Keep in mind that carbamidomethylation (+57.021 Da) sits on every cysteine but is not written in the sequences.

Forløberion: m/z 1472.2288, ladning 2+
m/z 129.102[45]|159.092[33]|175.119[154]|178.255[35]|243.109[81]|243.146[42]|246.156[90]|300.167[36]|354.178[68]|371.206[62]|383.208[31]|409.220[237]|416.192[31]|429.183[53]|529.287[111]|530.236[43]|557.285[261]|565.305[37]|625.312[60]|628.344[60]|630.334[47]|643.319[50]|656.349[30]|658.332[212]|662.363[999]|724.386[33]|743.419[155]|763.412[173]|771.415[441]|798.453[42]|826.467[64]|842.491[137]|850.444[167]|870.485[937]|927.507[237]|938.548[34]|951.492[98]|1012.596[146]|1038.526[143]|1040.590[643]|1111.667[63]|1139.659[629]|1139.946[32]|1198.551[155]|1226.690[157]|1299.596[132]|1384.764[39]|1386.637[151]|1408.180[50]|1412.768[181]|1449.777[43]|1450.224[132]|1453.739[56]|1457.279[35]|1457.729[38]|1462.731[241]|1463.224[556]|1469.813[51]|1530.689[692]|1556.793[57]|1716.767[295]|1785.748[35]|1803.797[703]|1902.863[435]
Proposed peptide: KNGAWTLVGIVSWGSSTCSTSTPGVYAR selected as M+1 99%
Mods: only the fixed ones
Formula: C129H200N36O41S
Calculated mass: 2941.4392 Da
Explained intensity: 90%
Backbone bonds with an ion: 24 of 27
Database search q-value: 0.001
Neutral mass: 2942.443 Da (M+1 peak)
Order taken from the database: K1-N2, G14-S15, G24-V25
Peak assignments: y1 (175.119), y2 (246.156), y3 (409.220), y5 (565.305), y6 (662.363), y7 (763.412), y8 (850.444), y9 (951.492), y10 (1038.526), y11 (1198.551), y12 (1299.596), y13 (1386.637), y15 (1530.689), y16 (1716.767), y17 (1803.797), y18 (1902.863), b2 (243.146), b3 (300.167), b4 (371.206), b5 (557.285), b6 (658.332), b7 (771.415), b8 (870.485), b9 (927.507), b10 (1040.590), b11 (1139.659), b12 (1226.690), b13 (1412.768), b4-NH3 (354.178), a5 (529.287), a6 (630.334), a7 (743.419), a8 (842.491), a10 (1012.596), a11 (1111.667), parent-H2O^2+ (1462.731), parent-NH3^2+ (1463.224), int(NGA) (243.109), int(GAWT) (416.192), immonium W (159.092)

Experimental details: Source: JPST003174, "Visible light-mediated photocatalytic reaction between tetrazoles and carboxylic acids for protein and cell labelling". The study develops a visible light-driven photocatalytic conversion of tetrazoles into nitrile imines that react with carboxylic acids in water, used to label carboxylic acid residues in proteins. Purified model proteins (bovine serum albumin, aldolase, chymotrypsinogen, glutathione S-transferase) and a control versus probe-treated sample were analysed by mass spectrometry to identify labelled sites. The peptides come from proteins digested with trypsin. Fragment ions were generated by HCD.